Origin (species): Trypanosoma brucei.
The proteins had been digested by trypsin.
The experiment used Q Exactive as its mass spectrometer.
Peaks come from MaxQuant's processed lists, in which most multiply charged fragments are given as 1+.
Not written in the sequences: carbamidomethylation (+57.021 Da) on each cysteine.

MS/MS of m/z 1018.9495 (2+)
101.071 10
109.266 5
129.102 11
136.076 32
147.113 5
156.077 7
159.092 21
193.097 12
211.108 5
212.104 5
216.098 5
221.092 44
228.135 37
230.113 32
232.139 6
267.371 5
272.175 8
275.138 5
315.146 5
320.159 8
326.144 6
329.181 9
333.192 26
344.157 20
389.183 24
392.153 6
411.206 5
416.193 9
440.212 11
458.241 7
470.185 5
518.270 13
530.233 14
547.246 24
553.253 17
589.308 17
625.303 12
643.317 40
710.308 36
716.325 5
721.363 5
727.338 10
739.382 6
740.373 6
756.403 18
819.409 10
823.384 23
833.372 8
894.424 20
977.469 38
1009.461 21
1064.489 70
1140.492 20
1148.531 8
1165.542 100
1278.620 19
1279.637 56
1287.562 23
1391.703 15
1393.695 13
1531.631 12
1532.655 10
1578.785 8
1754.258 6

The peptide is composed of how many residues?
Residues: 18.

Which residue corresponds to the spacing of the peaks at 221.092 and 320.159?
The distance between the peaks is 99.067, which fits the residue mass of valine (V), 99.068.

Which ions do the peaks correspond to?
221.092 [b2], 710.308 [y6], 136.076 [immonium Y], 389.183 [b4-H2O], 547.246 [y5], 1287.562 [y11], 823.384 [y7], 1009.461 [y9], 1140.492 [y10], 344.157 [y3-NH3], 894.424 [y8], 193.097 [a2], 1531.631 [y13], 320.159 [b3], 232.139 [y2]

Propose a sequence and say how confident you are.
GYVSVDEFMDALYGEEGR - 0.99